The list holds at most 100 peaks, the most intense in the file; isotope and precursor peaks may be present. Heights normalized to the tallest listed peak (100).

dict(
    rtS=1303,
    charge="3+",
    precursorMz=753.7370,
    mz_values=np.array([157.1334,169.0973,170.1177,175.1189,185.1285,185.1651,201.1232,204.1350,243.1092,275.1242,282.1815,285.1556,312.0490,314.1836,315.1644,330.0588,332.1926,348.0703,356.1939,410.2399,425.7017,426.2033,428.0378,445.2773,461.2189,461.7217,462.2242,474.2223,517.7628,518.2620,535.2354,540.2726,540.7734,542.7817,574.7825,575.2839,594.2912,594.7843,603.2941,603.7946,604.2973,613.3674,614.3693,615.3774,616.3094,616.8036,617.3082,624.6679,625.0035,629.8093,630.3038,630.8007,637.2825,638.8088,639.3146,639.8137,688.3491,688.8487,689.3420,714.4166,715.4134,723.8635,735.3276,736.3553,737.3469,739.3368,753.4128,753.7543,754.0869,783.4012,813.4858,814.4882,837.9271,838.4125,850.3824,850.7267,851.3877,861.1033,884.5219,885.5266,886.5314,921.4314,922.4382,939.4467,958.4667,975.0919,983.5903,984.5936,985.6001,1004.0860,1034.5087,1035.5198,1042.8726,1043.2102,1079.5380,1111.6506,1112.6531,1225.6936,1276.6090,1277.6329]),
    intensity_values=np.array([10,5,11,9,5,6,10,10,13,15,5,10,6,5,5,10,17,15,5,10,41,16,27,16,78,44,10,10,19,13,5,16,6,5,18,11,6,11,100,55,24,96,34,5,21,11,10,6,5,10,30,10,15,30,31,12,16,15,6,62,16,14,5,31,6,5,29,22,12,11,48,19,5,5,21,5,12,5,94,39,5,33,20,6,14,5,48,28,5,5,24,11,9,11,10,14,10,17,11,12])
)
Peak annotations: 204.1350 y2, 332.1926 y3, 445.2773 y4, 613.3674 y6, 714.4166 y7, 813.4858 y8, 884.5219 y9, 983.5903 y10, 1111.6506 y12, 1225.6936 y13, 275.1242 b2, 474.2223 b4, 637.2825 b5, 736.3553 b6, 425.7017 b7++, 921.4314 b8, 461.2189 b8++, 1034.5087 b9, 517.7628 b9++, 574.7825 b10++, 603.2941 b11++, 1276.6090 b12, 638.8088 b12++, 688.3491 b13++, 723.8635 b14++, 314.1836 y3-H2O, 315.1644 y3-NH3, 594.2912 b11-H2O++, 594.7843 b11-NH3++, 629.8093 b12-H2O++, 630.3038 b12-NH3++, 157.1334 internal-AL-CO, 169.0973 internal-PA, 185.1285 internal-AL, 201.1232 internal-VT, 243.1092 internal-NGA, 282.1815 internal-PAL, 285.1556 internal-VNA, 356.1939 internal-ALNG, 410.2399 internal-PALQ, 426.2033 b7++ M+1, 461.7217 b8++ M+1, 462.2242 b8++ M+2, 518.2620 b9++ M+1, 575.2839 b10++ M+1, 603.7946 b11++ M+1, 604.2973 b11++ M+2, 614.3693 y6 M+1, 615.3774 y6 M+2, 630.8007 b12-NH3++ M+1, 639.3146 b12++ M+1, 639.8137 b12++ M+2, 688.8487 b13++ M+1, 715.4134 y7 M+1, 814.4882 y8 M+1, 885.5266 y9 M+1, 886.5314 y9 M+2, 922.4382 b8 M+1, 984.5936 y10 M+1, 985.6001 y10 M+2, 1035.5198 b9 M+1, 1112.6531 y12 M+1
Candidate: HHQAYVNALNGAVAVTPALQGK
Reliability: 0.99
PTMs: none; Chemical formula: C100H159N31O29; Precursor error: -1.3 ppm; Matched intensity: 79%; Backbone bonds with an ion: 17 of 21; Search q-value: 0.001; Measured neutral mass: 2258.189 Da

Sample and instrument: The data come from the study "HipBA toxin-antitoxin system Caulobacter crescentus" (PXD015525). The sample was obtained from Caulobacter vibrioides NA1000. Conditions of this sample: strain: NA1000; material: cells; genotype: wild type; time: exponential phase; medium: PYE; extract: SCX fraction, IMAC phosphopeptide enrichment. Digestion was done with trypsin. Spectra from Q Exactive, fragmentation method HCD.